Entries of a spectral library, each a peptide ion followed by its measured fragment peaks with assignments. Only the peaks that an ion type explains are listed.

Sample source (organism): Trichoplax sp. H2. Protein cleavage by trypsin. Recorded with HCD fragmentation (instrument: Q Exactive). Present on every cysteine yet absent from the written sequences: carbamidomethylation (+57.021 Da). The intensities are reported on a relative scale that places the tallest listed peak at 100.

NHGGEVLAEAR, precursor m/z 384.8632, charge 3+
<pre>
peak 72.081 / 32 V immonium
peak 84.045 / 4 E-H2O immonium
peak 86.097 / 100 L/I immonium
peak 87.056 / 1 a1+
peak 102.055 / 3 E immonium
peak 110.072 / 8 H immonium
peak 157.133 / 5 int. LA-CO
peak 158.092 / 2 y1-NH3+
peak 175.119 / 9 y1+
peak 185.128 / 1 int. LA
peak 201.087 / 1 int. AE
peak 229.129 / 3 y2-NH3+
peak 235.083 / 2 b2-NH3+
peak 246.156 / 15 y2+
peak 252.109 / 8 b2+
peak 357.189 / 1 y3-H2O+
peak 375.199 / 8 y3+
peak 446.235 / 15 y4+
peak 478.164 / 1 b5-NH3+
peak 495.193 / 6 b5+
peak 559.321 / 3 y5+
peak 594.264 / 2 b6+
</pre>
Confidence: 99%

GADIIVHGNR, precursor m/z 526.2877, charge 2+
<pre>
peak 86.097 / 100 L/I immonium
peak 101.071 / 16 a2+
peak 110.072 / 19 H immonium
peak 129.066 / 21 b2+
peak 158.091 / 3 y1-NH3+
peak 175.119 / 12 y1+
peak 185.165 / 15 int. IV-CO
peak 201.122 / 18 int. DI-CO
peak 213.159 / 3 int. IV
peak 229.117 / 4 int. DI
peak 244.092 / 49 b3+
peak 291.659 / 4 y5++
peak 329.181 / 26 a4+
peak 346.184 / 26 y3+
peak 348.200 / 5 y6++
peak 357.175 / 31 b4+
peak 404.741 / 10 y7++
peak 442.267 / 3 a5+
peak 462.259 / 3 y8++
peak 470.260 / 4 b5+
peak 483.242 / 37 y4+
peak 565.284 / 2 y5-NH3+
peak 582.311 / 56 y5+
peak 695.394 / 48 y6+
peak 808.473 / 4 y7+
</pre>
Confidence: 99%

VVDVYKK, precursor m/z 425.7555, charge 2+
<pre>
peak 72.081 / 100 V immonium
peak 84.081 / 19 K-NH3 immonium
peak 129.102 / 35 y1-H2O+
peak 130.086 / 3 y1-NH3+
peak 136.076 / 12 Y immonium
peak 147.112 / 7 y1+
peak 171.149 / 61 a2+
peak 199.144 / 17 b2+
peak 215.102 / 3 int. VD
peak 275.207 / 7 y2+
peak 292.165 / 8 int. YK
peak 376.221 / 3 y6++
peak 438.268 / 3 y3+
peak 537.335 / 3 y4+
peak 652.365 / 9 y5+
peak 751.430 / 3 y6+
</pre>
Confidence: 99%

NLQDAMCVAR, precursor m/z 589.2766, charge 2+
<pre>
peak 84.045 / 24 Q-NH3 immonium
peak 86.097 / 100 L/I immonium
peak 87.056 / 3 a1+
peak 88.040 / 16 D immonium
peak 101.071 / 15 Q immonium
peak 133.043 / 8 C(cam) immonium
peak 158.092 / 10 y1-NH3+
peak 175.119 / 17 y1+
peak 200.139 / 57 a2+
peak 228.133 / 9 b2+
peak 242.149 / 2 int. LQ
peak 246.155 / 3 y2+
peak 339.166 / 3 b3-NH3+
peak 345.224 / 3 y3+
peak 356.192 / 3 b3+
peak 466.707 / 4 y8-H2O++
peak 505.252 / 4 y4+
peak 636.292 / 4 y5+
peak 707.329 / 13 y6+
peak 822.358 / 26 y7+
peak 950.412 / 20 y8+
</pre>
Confidence: 99%

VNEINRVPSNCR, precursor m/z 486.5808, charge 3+
<pre>
peak 70.066 / 13 P immonium
peak 72.081 / 100 V immonium
peak 84.045 / 16 E-H2O immonium
peak 86.097 / 31 L/I immonium
peak 102.055 / 4 E immonium
peak 112.087 / 2 R-NH3 immonium
peak 133.043 / 3 C(cam) immonium
peak 158.093 / 2 y1-NH3+
peak 175.119 / 19 y1+
peak 186.123 / 2 a2+
peak 197.092 / 6 b2-NH3+
peak 197.128 / 2 int. VP
peak 214.118 / 8 b2+
peak 343.160 / 3 b3+
peak 501.750 / 13 y8++
peak 558.293 / 10 y9++
peak 622.809 / 7 y10++
peak 633.277 / 11 y5+
peak 679.833 / 12 y11++
</pre>
Confidence: 99%